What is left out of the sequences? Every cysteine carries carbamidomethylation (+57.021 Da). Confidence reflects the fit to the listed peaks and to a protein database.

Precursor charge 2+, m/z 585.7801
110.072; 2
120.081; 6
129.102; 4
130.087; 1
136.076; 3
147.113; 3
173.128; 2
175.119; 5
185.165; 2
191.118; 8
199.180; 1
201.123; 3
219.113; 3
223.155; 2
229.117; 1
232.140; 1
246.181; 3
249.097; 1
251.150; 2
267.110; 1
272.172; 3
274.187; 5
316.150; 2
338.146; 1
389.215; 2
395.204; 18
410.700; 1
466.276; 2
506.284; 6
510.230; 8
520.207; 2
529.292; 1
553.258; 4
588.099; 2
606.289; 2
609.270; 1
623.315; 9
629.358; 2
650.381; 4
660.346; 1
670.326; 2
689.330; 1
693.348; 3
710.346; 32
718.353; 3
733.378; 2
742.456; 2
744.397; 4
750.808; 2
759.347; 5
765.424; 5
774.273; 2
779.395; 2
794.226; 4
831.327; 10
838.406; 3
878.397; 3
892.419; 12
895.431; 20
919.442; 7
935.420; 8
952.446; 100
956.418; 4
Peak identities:
y1 175.119
y2 232.140
y3 395.204
y4 510.230
y5 623.315
y6 710.346
y7 838.406
y8 895.431
y9 952.446
b2 219.113
y5-NH3 606.289
y7-H2O^2 410.700
y8-NH3 878.397
y9-NH3 935.420
a2 191.118
int SL-CO 173.128
int SL 201.123
int LD 229.117
int SLD 316.150
F immonium 120.081
Y immonium 136.076
Leading candidate: AFGGQSLDYGR
Chance of being right: 99%
Other candidates: none
Modified residues: none; Molecular formula: C51H75N15O17; Calculated mass: 1169.5465 Da; Precursor mass error: -0.8 ppm; Share of listed intensity explained: 65%; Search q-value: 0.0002; From protein: Succinate dehydrogenase [ubiquinone] flavoprotein subunit, mitochondrial (PPAR00522_LOCUS1263, A0A7S0UQ10); Observed mass: 1169.546 Da; Residues whose order the peaks leave open: A1-F2

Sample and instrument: Sample: Polytomella sp. SAG 198.80. Experimental condition: strain: SAG 198.80; material: cells; medium: HBP medium with butyrate (1 gC/L); time: exponential growth phase. The protease here was trypsin. Note that the instrument was Q Exactive HF.